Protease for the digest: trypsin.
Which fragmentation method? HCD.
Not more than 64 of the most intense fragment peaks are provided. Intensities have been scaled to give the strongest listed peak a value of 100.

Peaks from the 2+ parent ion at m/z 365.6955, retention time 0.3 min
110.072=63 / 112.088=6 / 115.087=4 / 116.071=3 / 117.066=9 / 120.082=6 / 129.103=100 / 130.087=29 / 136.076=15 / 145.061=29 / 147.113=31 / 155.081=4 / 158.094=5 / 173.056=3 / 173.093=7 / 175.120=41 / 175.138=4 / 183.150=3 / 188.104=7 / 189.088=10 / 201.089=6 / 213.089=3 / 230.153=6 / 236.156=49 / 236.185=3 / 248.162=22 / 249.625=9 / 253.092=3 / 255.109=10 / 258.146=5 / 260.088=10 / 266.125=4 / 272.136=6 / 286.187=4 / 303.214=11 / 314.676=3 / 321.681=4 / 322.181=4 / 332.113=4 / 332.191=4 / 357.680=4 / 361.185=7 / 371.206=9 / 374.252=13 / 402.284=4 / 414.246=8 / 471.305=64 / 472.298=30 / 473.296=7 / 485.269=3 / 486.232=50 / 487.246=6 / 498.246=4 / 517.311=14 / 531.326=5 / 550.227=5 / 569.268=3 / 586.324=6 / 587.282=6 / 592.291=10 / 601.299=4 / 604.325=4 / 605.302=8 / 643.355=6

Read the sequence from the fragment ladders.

Precursor m/z = 365.6955, charge = 2+, neutral mass = 729.376 Da.

y-ion ladder, read starting at the C-terminus, from H2O plus a proton (19.018):
y1 175.120: +156.102 = R
y2 303.214: +128.094 = K
y3 374.252: +71.038 = A
y4 471.305: +97.053 = P
y6 643.355: +172.050 = maybe D + G; order not shown
MH+ exceeds the last y ion by 87.03, corresponding to S

b ladder, starting at 1.007 for a proton, read from the N-terminus:
b2 145.061: +144.054 = maybe G + S; order not shown
b3 260.088: +115.027 = D

The complement of y 643.355 lies 57.03 from b 145.061: G

The matching sequence is SGDPAKR, which has a calculated mass of 729.377 Da.

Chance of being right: 99%
Annotated peaks:
471.305 y4
236.156 y4^2
175.120 y1
145.061 b2
374.252 y3
303.214 y2
260.088 b3
117.066 a2
643.355 y6
112.088 immonium R-NH3
158.094 y1-NH3
322.181 y6^2
286.187 y2-NH3